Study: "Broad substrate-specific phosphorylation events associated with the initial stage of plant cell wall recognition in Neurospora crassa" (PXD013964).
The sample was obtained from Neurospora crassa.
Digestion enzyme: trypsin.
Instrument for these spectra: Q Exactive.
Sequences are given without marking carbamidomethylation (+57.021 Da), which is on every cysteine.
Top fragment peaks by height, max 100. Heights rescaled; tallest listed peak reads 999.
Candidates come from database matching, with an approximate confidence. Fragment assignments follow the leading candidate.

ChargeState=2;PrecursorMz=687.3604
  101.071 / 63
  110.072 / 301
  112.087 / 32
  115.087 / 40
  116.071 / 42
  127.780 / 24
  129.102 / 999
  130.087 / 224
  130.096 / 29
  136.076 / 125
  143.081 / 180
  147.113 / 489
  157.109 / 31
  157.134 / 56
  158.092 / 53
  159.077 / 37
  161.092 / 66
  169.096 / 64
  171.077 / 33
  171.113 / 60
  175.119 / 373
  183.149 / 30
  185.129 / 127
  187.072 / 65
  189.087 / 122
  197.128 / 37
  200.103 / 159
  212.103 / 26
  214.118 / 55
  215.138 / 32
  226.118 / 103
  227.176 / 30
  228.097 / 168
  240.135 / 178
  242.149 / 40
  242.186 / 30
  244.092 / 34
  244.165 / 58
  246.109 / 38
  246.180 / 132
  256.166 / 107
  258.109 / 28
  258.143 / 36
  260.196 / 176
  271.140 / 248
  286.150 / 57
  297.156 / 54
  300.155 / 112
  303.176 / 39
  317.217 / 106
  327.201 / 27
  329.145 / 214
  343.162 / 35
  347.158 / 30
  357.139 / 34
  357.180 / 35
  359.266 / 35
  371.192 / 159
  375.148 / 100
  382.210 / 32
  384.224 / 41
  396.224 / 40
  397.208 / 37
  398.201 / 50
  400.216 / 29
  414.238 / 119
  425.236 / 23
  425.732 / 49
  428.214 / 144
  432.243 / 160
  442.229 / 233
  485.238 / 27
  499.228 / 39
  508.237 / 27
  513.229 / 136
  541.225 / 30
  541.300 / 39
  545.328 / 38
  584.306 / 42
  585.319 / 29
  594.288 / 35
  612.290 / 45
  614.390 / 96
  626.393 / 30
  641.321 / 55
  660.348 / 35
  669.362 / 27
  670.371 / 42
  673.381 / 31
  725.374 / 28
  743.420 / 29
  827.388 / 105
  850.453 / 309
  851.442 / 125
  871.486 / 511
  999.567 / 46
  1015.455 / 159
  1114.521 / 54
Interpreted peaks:
m/z 129.102: y1-18
m/z 871.486: y8
m/z 147.113: y1
m/z 130.087: y1-17
m/z 260.196: y2
m/z 228.097: b3-18
m/z 1015.455: b10
m/z 513.229: int(PTAQD)
m/z 189.087: b2
m/z 375.148: b4
m/z 161.092: a2
m/z 101.071: immonium Q
m/z 1114.521: b11
m/z 398.201: int(PTAQ)
m/z 999.567: y9
m/z 499.228: b10-18^2
m/z 246.109: b3
m/z 359.266: y3
m/z 343.162: int(QDV)
m/z 357.139: b4-18
m/z 171.077: b2-18
m/z 673.381: y6
m/z 242.186: y2-18
m/z 347.158: a4
m/z 585.319: y5-17
m/z 327.201: int(KPT)
m/z 508.237: b10^2
m/z 485.238: b5-18
Top hit: STGEKPTAQDVIK
Confidence in the match: fairly high, 90%
Mods: none
Chemical formula: C58H100N16O22
Theoretical neutral mass: 1372.7198 Da
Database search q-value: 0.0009
Protein match: MRS7 family protein (NCU03217, Q7SGV2)
Location: 290-302
Precursor neutral mass: 1372.706 Da
Residues whose order the peaks leave open: S1-T2, P6-T7, A8-D10